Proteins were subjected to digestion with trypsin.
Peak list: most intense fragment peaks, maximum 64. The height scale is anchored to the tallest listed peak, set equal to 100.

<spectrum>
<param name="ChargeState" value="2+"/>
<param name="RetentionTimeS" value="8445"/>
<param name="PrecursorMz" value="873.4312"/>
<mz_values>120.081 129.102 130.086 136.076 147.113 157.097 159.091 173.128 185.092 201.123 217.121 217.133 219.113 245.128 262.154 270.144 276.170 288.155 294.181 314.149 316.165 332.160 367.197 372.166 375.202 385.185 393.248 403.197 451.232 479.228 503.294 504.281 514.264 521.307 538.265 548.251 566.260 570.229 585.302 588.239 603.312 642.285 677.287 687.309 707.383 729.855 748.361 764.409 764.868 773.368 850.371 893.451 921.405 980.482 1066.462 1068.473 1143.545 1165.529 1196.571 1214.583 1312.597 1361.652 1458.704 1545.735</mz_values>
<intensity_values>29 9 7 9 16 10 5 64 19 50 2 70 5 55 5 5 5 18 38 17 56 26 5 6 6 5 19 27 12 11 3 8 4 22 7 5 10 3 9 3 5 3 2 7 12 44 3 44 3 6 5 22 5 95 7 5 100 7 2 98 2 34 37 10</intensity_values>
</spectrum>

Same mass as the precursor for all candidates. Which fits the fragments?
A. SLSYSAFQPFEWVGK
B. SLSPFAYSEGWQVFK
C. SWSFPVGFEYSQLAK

Answer B: SLSPFAYSEGWQVFK. Per candidate, the matched b and y ions number 7 for A, 18 for B and 1 for C.

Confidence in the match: 0.99
Peak labels: 120.081 is imm(F); 129.102 is y1-H2O; 130.086 is y1-NH3; 136.076 is imm(Y); 147.113 is y1; 157.097 is SP-CO internal; 159.091 is imm(W); 173.128 is a2; 185.092 is SP internal; 201.123 is b2; 217.133 is PF-CO internal; 219.113 is FA internal; 245.128 is PF internal; 270.144 is b3-H2O; 276.170 is y2-H2O; 288.155 is b3; 294.181 is y2; 314.149 is SPF-H2O internal; 316.165 is PFA internal; 332.160 is SPF internal; 367.197 is b4-H2O; 372.166 is GWQ internal; 375.202 is QVF internal; 393.248 is y3; 403.197 is SPFA internal; 479.228 is PFAY internal; 503.294 is y4-H2O; 504.281 is y4-NH3; 514.264 is b5-H2O; 521.307 is y4; 566.260 is PFAYS internal; 585.302 is b6-H2O; 603.312 is b6; 707.383 is y5; 729.855 is y12++; 748.361 is b7-H2O; 764.409 is y6; 773.368 is y13++; 893.451 is y7; 980.482 is y8; 1143.545 is y9; 1196.571 is y10-H2O; 1214.583 is y10; 1361.652 is y11; 1458.704 is y12; 1545.735 is y13